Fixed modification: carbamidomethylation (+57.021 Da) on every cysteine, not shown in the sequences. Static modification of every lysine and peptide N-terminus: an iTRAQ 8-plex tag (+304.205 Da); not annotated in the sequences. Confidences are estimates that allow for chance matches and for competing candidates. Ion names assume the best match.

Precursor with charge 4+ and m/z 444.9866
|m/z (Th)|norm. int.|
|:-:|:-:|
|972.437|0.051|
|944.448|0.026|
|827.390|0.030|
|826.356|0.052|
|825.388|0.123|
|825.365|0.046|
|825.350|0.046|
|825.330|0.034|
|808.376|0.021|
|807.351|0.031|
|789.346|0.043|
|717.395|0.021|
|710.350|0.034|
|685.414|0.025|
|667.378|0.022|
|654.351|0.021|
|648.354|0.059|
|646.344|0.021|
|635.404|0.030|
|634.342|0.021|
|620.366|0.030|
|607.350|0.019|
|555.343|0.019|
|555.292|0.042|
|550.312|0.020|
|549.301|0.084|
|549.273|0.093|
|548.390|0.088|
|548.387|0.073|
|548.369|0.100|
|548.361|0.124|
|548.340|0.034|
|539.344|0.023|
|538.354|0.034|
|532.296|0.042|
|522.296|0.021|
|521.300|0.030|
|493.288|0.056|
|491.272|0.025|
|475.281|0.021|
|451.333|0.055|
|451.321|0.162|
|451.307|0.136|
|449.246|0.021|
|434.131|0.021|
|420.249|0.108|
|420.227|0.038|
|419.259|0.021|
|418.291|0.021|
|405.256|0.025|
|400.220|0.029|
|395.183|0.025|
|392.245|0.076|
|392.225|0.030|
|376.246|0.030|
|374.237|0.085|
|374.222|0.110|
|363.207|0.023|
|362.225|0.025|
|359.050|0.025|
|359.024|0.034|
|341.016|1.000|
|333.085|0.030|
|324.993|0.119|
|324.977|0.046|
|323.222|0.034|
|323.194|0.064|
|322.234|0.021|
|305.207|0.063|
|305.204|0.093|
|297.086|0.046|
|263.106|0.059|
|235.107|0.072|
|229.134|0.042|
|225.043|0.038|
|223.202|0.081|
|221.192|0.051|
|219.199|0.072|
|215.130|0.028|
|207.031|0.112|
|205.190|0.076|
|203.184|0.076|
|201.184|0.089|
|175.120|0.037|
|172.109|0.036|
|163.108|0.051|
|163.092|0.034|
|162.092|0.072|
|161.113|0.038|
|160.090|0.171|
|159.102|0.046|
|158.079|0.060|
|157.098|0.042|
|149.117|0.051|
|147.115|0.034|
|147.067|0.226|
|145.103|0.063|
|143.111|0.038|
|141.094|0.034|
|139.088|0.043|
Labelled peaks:
392.25 b1
451.32 y1
475.28 b2-H2O
493.29 b2
532.30 b3-H2O
548.37 y2
550.31 b3
635.40 y3
710.35 b4
807.35 b5-H2O
825.37 b5
944.45 a6
972.44 b6
ID: STGCDFAVSPK
Probability: 0.90
Other candidates: none in contention
PTMs: only the fixed ones | Formula: C63[13C]14H125N19[15N]2O24S | Mass error: -9.2 ppm | Backbone bonds with an ion: 9 of 10 | Precursor neutral mass: 1775.917 Da | Order not fixed by the main ion series: A7-V8

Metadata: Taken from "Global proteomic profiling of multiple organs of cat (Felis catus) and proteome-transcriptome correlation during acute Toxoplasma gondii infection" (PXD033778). This sample is of Felis catus origin. Recorded for this sample: time: 7 days post-infection. Protease used: trypsin. MS/MS acquired on TripleTOF 5600.